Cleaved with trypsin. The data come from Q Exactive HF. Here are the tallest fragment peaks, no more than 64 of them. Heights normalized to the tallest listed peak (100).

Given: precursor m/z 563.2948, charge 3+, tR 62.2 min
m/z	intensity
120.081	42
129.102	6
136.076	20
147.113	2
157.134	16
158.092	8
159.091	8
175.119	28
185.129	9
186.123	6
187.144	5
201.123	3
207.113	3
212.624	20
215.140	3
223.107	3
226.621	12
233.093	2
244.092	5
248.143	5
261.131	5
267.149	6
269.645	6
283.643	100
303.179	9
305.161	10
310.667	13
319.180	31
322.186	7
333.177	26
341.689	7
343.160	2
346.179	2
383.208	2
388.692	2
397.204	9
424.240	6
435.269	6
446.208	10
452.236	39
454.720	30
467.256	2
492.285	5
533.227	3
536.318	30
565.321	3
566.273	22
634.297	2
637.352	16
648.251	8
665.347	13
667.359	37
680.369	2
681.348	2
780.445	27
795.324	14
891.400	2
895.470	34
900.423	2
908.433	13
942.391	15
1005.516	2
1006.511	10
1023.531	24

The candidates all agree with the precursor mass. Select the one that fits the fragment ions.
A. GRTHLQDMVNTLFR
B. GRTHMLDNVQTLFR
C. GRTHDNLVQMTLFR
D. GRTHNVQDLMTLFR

Choose D, GRTHNVQDLMTLFR. Compare the matched b and y ions: 8 for A, 7 for B, 8 for C and 18 for D.

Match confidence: almost certain
Interpreted peaks:
y1	175.119
y2	322.186
y3	435.269
y4	536.318
y5	667.359
y6	780.445
y7	895.470
y8	1023.531
b3²⁺	158.092
b4	452.236
b4²⁺	226.621
b5	566.273
b5²⁺	283.643
b6	665.347
b6²⁺	333.177
b7²⁺	397.204
b8	908.433
b8²⁺	454.720
y2-NH3	305.161
y8-H2O	1005.516
b7-NH3²⁺	388.692
b8-NH3	891.400
b8-NH3²⁺	446.208
a4	424.240
a6	637.352
internal TL-CO	187.144
internal TL	215.140
internal MT	233.093
internal QD	244.092
internal VQD	343.160
internal LMT	346.179
immonium F	120.081
Probably co-isolated: ALFFDDDGAR [z=2] - b2 185.129, y3 303.179, y5 533.227, y7 795.324, y8 942.391